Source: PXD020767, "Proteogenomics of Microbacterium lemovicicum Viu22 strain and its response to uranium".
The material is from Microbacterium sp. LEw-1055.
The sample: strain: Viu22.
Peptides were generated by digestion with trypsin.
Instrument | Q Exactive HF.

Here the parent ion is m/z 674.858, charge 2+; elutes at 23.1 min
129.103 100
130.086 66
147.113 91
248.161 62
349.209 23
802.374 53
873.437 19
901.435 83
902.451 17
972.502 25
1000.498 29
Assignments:
ion	m/z
y1	147.113
y2	248.161
y3	349.209
b8	802.374
b9	901.435
b10	1000.498
y1-18	129.103
y1-17	130.086
a9	873.437
Putative peptide: SGADRDSLVVTTK
Assignment confidence: good, 90%
Calculated mass: 1347.6994 Da | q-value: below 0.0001 | Observed mass: 1347.701 Da | Residues whose order the peaks leave open: S1-L8